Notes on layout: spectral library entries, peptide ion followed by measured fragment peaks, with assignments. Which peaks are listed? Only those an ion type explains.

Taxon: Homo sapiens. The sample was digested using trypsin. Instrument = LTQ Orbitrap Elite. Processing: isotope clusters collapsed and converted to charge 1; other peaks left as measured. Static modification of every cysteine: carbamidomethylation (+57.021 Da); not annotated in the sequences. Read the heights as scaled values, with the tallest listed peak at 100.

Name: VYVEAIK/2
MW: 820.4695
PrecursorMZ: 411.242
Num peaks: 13
129.10 14 y1-H2O
136.08 100 Y immonium
147.11 13 y1
229.12 9 int VE
235.14 79 a2
260.20 9 y2
263.14 27 b2
300.16 25 int VEA
331.23 10 y3
460.28 13 y4
463.22 12 int YVEA
559.34 93 y5
722.41 72 y6
Certainty: 99%

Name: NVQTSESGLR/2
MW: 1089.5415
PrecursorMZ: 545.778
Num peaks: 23
143.12 3 int GL-CO
171.11 4 int GL
175.12 6 y1
186.12 100 a2
212.10 2 int QT-H2O
214.12 25 b2
228.13 5 int VQ
230.11 4 int QT
315.67 2 y6-H2O++
325.15 2 b3-NH3
342.18 9 b3
345.22 5 y3
432.26 16 y4
439.23 3 y8++
443.23 2 b4
537.27 2 p-NH3++
561.30 9 y5
648.33 29 y6
749.38 68 y7
859.43 41 y8-H2O
860.42 20 y8-NH3
877.44 99 y8
958.50 3 y9-H2O
Certainty: 99%

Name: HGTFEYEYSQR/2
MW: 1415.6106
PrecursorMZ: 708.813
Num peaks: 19
110.07 26 H immonium
136.08 6 Y immonium
167.09 2 a2
175.12 3 y1
195.09 23 b2
296.14 5 b3
390.21 1 y3
553.27 2 y4
572.25 2 b5
682.32 2 y5
735.31 1 b6
845.38 4 y6
864.35 2 b7
974.43 4 y7
1121.49 6 y8
1204.53 5 y9-H2O
1222.54 12 y9
1279.56 18 y10
1416.62 100 p
Certainty: 99%